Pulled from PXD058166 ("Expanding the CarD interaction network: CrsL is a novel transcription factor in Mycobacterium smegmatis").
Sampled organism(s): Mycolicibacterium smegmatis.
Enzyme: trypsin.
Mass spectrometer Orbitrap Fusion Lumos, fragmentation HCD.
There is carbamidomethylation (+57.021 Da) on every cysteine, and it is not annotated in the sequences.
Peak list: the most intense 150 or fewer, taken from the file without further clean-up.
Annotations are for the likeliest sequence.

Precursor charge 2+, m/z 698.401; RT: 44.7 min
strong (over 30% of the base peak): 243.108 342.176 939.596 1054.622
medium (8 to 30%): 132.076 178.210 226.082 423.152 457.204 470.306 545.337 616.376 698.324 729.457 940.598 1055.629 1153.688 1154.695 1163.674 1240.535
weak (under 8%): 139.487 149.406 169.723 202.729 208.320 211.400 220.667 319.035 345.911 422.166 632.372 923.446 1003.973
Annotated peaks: y5 = 545.337; y6 = 616.376; y7 = 729.457; y9 = 939.596; y9++ = 470.306; y10 = 1054.622; y11 = 1153.688; b2 = 243.108; b3 = 342.176; b4 = 457.204; y12-H2O++ = 632.372; b2-NH3 = 226.082; y9 iso1 = 940.598; y10 iso1 = 1055.629; y11 iso1 = 1154.695
Assignment: NQVDPIIAGTLVR
Match confidence: 99%
Modified residues: none; Theoretical neutral mass: 1394.7882 Da; Matched intensity: 73%; Precursor neutral mass: 1394.787 Da; Order not fixed by the main ion series: N1-Q2, P5-I6, G9-R13